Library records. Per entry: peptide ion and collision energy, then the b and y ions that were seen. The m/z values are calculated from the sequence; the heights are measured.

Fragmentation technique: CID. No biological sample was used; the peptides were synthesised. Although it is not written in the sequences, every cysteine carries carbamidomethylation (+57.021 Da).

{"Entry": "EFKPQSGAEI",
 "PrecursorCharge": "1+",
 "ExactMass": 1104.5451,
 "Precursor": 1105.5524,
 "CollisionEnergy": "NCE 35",
 "mz_values": [476.235, 604.294, 630.325, 701.346, 717.357, 774.378, 829.441, 845.415, 974.458, 976.510],
 "intensity_values": [3, 1, 5, 100, 4, 3, 19, 10, 23, 17],
 "annotation": ["y5", "y6", "b5", "y7", "b6", "b7", "y8", "b8", "b9", "y9"]}

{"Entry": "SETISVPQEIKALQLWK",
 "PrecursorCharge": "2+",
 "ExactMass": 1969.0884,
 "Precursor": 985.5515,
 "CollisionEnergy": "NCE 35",
 "mz_values": [318.130, 333.192, 446.276, 500.321, 518.246, 564.842, 574.335, 617.314, 677.398, 687.419, 698.888, 714.367, 726.932, 758.456, 770.448, 819.459, 826.990, 842.425, 877.514, 886.551, 912.499, 942.035, 971.468, 999.635, 1128.678, 1256.736, 1283.684, 1353.789, 1396.768, 1452.857, 1524.827, 1539.889, 1637.911],
 "intensity_values": [1, 2, 3, 2, 1, 1, 2, 2, 12, 3, 1, 2, 3, 6, 8, 2, 5, 3, 10, 9, 2, 5, 1, 4, 3, 2, 2, 100, 5, 3, 2, 5, 3],
 "annotation": ["b3", "y2", "y3", "y8^2", "b5", "y9^2", "y4", "b6", "y11^2", "y5", "b13^2", "b7", "y12^2", "y6", "y13^2", "b15^2", "y14^2", "b8", "y15^2", "y7", "b16^2", "y16^2", "b9", "y8", "y9", "y10", "b12", "y11", "b13", "y12", "b14", "y13", "b15"]}

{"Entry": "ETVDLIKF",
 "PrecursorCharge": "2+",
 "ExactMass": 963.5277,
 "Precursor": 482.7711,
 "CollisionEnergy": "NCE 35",
 "mz_values": [166.086, 231.098, 294.181, 367.726, 400.232, 407.265, 418.250, 520.349, 558.277, 635.376, 671.361, 734.445, 799.456],
 "intensity_values": [23, 2, 100, 3, 1, 21, 1, 8, 1, 13, 10, 7, 10],
 "annotation": ["y1", "b2", "y2", "y6^2", "b7^2", "y3", "y7^2", "y4", "b5", "y5", "b6", "y6", "b7"]}

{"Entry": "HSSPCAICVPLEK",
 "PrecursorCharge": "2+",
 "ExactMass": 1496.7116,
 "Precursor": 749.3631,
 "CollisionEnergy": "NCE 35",
 "mz_values": [225.098, 276.155, 312.130, 373.199, 377.171, 389.239, 409.183, 457.186, 465.260, 486.292, 506.721, 545.275, 555.247, 569.214, 585.361, 593.802, 611.789, 637.318, 640.251, 676.310, 680.834, 858.475, 913.365, 929.512, 1012.434, 1089.543, 1109.487, 1186.596, 1222.571, 1273.628, 1351.613, 1360.660],
 "intensity_values": [16, 16, 13, 5, 3, 8, 3, 5, 5, 89, 5, 8, 5, 11, 26, 26, 5, 26, 21, 21, 5, 18, 8, 11, 68, 5, 5, 100, 13, 63, 18, 18],
 "annotation": ["b2", "y2", "b3", "y6^2", "b7^2", "y3", "b4", "b8^2", "y8^2", "y4", "b9^2", "y9^2", "b10^2", "b5", "y5", "y10^2", "b11^2", "y11^2", "b6", "b12^2", "y12^2", "y7", "b8", "y8", "b9", "y9", "b10", "y10", "b11", "y11", "b12", "y12"]}

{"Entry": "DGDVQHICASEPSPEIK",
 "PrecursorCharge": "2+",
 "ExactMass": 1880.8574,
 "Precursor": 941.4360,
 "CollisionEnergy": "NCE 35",
 "mz_values": [288.083, 387.151, 479.248, 486.292, 498.714, 515.210, 542.230, 573.324, 606.751, 652.269, 670.377, 684.335, 698.794, 747.320, 748.364, 765.353, 797.898, 799.420, 811.841, 855.412, 868.383, 883.923, 886.452, 925.383, 957.489, 996.420, 1083.452, 1117.519, 1212.495, 1230.604, 1309.548, 1367.662, 1396.580, 1495.721, 1622.675, 1735.759],
 "intensity_values": [4, 3, 2, 28, 1, 4, 1, 3, 1, 44, 88, 16, 4, 5, 16, 69, 45, 23, 4, 9, 9, 100, 28, 22, 22, 21, 13, 100, 62, 44, 3, 34, 15, 4, 13, 5],
 "annotation": ["b3", "b4", "y9^2", "y4", "b9^2", "b5", "b10^2", "y5", "b11^2", "b6", "y6", "y12^2", "b13^2", "b14^2", "y13^2", "b7", "y14^2", "y7", "b15^2", "y15^2", "b16^2", "y16^2", "y8", "b8", "y9", "b9", "b10", "y10", "b11", "y11", "b12", "y12", "b13", "y13", "b15", "b16"]}

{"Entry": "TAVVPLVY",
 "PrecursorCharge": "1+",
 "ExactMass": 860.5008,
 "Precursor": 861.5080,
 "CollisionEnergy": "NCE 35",
 "mz_values": [272.160, 281.150, 371.229, 468.282, 491.286, 581.366, 590.355, 680.434, 689.423],
 "intensity_values": [1, 4, 3, 2, 74, 24, 6, 100, 2],
 "annotation": ["b3", "y2", "b4", "b5", "y4", "b6", "y5", "b7", "y6"]}

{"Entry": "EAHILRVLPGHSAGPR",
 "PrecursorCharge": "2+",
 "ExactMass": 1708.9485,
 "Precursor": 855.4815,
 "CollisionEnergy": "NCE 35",
 "mz_values": [272.172, 329.193, 338.146, 400.230, 451.230, 487.262, 564.314, 573.828, 612.354, 624.321, 630.370, 655.870, 681.343, 686.912, 691.389, 720.415, 755.442, 768.426, 778.395, 790.960, 819.484, 891.480, 932.568, 990.548, 1029.620, 1086.642, 1146.649, 1223.701, 1310.733, 1381.770, 1438.791, 1535.844],
 "intensity_values": [2, 2, 11, 3, 7, 3, 6, 1, 2, 3, 4, 3, 3, 5, 2, 15, 7, 9, 53, 100, 8, 24, 31, 29, 1, 9, 1, 7, 3, 4, 5, 3],
 "annotation": ["y2", "y3", "b3", "y4", "b4", "y5", "b5", "y11^2", "b11^2", "y6", "y12^2", "b12^2", "y7", "y13^2", "b13^2", "b6", "y14^2", "b15^2", "y8", "y15^2", "b7", "y9", "b8", "y10", "b9", "b10", "y11", "b11", "b12", "b13", "b14", "b15"]}

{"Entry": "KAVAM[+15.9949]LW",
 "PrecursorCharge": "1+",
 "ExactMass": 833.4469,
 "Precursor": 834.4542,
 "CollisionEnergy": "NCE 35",
 "mz_values": [299.208, 318.181, 370.245, 465.217, 517.280, 536.254, 630.364, 635.322, 706.359],
 "intensity_values": [3, 10, 9, 3, 14, 7, 100, 6, 9],
 "annotation": ["b3", "y2", "b4", "y3", "b5", "y4", "b6", "y5", "y6"]}

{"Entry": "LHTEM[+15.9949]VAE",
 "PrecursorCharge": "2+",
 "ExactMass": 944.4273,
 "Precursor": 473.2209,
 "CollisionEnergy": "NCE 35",
 "mz_values": [148.060, 219.098, 251.150, 318.166, 352.198, 364.176, 399.694, 416.679, 465.201, 628.276, 695.292, 727.344, 798.381],
 "intensity_values": [24, 19, 2, 3, 1, 15, 100, 3, 43, 7, 1, 43, 87],
 "annotation": ["y1", "y2", "b2", "y3", "b3", "b6^2", "b7^2", "y7^2", "y4", "b5", "y6", "b6", "b7"]}

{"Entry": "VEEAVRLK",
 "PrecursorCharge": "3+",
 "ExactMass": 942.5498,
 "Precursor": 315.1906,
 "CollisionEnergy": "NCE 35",
 "mz_values": [147.113, 229.118, 258.187, 260.197, 293.705, 342.687, 358.161, 399.229, 416.298, 422.748, 429.198, 515.366, 586.404],
 "intensity_values": [4, 25, 2, 2, 8, 2, 76, 3, 4, 100, 1, 2, 2],
 "annotation": ["y1", "b2", "y4^2", "y2", "y5^2", "b6^2", "b3", "b7^2", "y3", "y7^2", "b4", "y4", "y5"]}